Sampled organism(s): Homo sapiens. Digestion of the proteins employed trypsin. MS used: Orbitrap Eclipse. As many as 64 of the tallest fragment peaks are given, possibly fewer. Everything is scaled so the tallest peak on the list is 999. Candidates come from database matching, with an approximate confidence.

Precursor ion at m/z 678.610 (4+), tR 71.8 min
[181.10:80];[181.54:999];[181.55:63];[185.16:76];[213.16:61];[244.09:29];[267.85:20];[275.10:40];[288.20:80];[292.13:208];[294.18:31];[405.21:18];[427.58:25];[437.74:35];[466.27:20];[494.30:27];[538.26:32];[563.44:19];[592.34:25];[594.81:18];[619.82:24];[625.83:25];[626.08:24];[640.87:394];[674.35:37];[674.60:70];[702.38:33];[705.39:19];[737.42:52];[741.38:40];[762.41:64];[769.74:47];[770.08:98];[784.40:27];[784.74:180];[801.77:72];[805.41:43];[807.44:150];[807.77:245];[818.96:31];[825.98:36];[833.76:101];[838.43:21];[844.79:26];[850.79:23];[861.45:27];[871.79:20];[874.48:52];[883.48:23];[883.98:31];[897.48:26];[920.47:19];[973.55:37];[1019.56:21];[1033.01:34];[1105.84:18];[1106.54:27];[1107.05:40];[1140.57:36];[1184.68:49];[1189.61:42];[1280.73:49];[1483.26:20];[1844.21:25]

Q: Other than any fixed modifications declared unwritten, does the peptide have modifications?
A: Negative.

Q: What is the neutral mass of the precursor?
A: Neutral mass = 4 × (m/z − 1.00728) = 2710.411 Da.

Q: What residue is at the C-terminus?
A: Lysine (K)

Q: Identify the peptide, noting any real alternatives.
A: YQLGFHSIELNEPPLVHTAASLFK
Probability correct: 99%

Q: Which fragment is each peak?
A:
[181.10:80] unknown;[181.54:999] unknown;[181.55:63] unknown;[185.16:76] unknown;[213.16:61] unknown;[244.09:29] unknown;[267.85:20] unknown;[275.10:40] b2-NH3;[288.20:80] unknown;[292.13:208] b2;[294.18:31] y2;[405.21:18] b3;[427.58:25] y12+++;[437.74:35] y8++;[466.27:20] unknown;[494.30:27] y4;[538.26:32] b9++;[563.44:19] unknown;[592.34:25] y11++;[594.81:18] b10++;[619.82:24] unknown;[625.83:25] unknown;[626.08:24] unknown;[640.87:394] y12++;[674.35:37] precursor-NH3++++;[674.60:70] precursor-NH3++++ isotope;[702.38:33] unknown;[705.39:19] y13++;[737.42:52] y7;[741.38:40] unknown;[762.41:64] y14++;[769.74:47] y21+++;[770.08:98] y21+++ isotope;[784.40:27] unknown;[784.74:180] unknown;[801.77:72] unknown;[805.41:43] unknown;[807.44:150] y22+++;[807.77:245] y22+++ isotope;[818.96:31] y15++;[825.98:36] unknown;[833.76:101] unknown;[838.43:21] unknown;[844.79:26] unknown;[850.79:23] unknown;[861.45:27] unknown;[871.79:20] unknown;[874.48:52] y8;[883.48:23] y16++;[883.98:31] y16++ isotope;[897.48:26] unknown;[920.47:19] unknown;[973.55:37] y9;[1019.56:21] unknown;[1033.01:34] unknown;[1105.84:18] unknown;[1106.54:27] unknown;[1107.05:40] unknown;[1140.57:36] unknown;[1184.68:49] unknown;[1189.61:42] unknown;[1280.73:49] y12;[1483.26:20] unknown;[1844.21:25] unknown

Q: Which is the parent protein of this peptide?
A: Proteasome subunit beta type-6 (PSMB6, P28072), residues 95 to 118.

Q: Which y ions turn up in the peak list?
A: y2, y4, y7, y8, y9, y11, y12, y13, y14, y15, y16, y21 and y22.